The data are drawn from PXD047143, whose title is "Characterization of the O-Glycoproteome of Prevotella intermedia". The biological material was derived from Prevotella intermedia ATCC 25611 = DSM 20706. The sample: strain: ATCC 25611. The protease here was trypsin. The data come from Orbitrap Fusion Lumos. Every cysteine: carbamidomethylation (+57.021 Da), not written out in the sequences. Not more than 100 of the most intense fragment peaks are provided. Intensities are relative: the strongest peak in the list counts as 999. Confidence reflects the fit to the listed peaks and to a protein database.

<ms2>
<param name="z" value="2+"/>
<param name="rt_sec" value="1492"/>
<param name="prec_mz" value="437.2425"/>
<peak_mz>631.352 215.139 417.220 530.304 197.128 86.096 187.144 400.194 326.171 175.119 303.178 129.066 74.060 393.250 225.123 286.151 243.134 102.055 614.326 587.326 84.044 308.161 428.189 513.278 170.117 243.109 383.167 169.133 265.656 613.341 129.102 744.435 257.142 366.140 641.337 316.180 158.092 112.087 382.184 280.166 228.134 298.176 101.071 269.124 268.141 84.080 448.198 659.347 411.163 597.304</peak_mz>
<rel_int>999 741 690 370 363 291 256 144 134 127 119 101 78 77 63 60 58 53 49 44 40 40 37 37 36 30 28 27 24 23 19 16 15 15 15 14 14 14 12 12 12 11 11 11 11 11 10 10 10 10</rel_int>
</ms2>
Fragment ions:
74.060 → imm T
84.044 → imm E-H2O
86.096 → imm L/I
101.071 → imm Q
102.055 → a1
112.087 → imm R-NH3
158.092 → y1-NH3
175.119 → y1
215.139 → a2
225.123 → b2-H2O
228.134 → internal LN
243.109 → internal NQ
243.134 → b2
257.142 → y4-NH3²⁺
265.656 → y4²⁺
286.151 → y2-NH3
303.178 → y2
316.180 → y5²⁺
326.171 → b3-H2O
400.194 → y3-NH3
417.220 → y3
513.278 → y4-NH3
530.304 → y4
613.341 → y5-H2O
614.326 → y5-NH3
631.352 → y5
744.435 → y6
Candidates: {"EITLNQR": 0.99}
Modifications: none; Formula: C36H64N12O13; Calculated mass: 872.4716 Da; Share of listed intensity explained: 78%; Protein: Ribonuclease Y (rny, A0A2M8TSH2)